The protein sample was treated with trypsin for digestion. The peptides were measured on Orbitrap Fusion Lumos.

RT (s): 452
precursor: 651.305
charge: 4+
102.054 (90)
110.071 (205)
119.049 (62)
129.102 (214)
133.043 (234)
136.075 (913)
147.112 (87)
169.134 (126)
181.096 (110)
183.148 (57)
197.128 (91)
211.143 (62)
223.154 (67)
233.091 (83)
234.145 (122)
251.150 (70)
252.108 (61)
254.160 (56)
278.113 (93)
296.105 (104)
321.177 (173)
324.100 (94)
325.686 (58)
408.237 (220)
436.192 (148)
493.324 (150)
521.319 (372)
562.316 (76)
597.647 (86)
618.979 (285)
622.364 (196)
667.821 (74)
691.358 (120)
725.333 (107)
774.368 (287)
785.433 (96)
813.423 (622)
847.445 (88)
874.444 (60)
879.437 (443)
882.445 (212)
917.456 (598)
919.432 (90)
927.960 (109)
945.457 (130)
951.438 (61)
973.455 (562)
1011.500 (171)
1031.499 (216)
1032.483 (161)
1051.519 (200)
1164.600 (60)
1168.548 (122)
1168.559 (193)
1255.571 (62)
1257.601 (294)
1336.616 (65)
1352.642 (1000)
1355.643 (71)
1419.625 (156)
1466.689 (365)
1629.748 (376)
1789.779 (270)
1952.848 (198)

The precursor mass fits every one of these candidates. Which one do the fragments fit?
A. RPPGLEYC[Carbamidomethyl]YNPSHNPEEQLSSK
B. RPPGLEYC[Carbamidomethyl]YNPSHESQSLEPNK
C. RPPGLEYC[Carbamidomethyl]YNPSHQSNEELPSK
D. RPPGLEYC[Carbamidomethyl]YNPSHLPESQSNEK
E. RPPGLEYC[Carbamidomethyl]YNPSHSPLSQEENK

Final answer: A, RPPGLEYC[Carbamidomethyl]YNPSHNPEEQLSSK. Ion types: b and y; matched: 19 for A, 15 for B, 16 for C, 15 for D and 15 for E.

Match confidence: 0.99
Labelled peaks: 102.054 imm. E, 110.071 imm. H, 129.102 y1-18, 133.043 imm. C(cam), 136.075 imm. Y, 147.112 y1, 234.145 y2, 252.108 internal-HN, 254.160 b2, 278.113 internal-YN, 296.105 internal-YC[Carbamidomethyl]-28, 321.177 y3, 324.100 internal-YC[Carbamidomethyl], 325.686 b6^2, 408.237 b4, 436.192 internal-NPSH, 493.324 a5, 521.319 b5, 562.316 y5, 667.821 y12-18^2, 691.358 y6, 725.333 y13-17^2, 785.433 a7, 813.423 b7, 917.456 y8, 945.457 a8, 973.455 b8, 1031.499 y9, 1168.559 y10, 1352.642 y12, 1466.689 y13, 1629.748 y14, 1789.779 y15, 1952.848 y16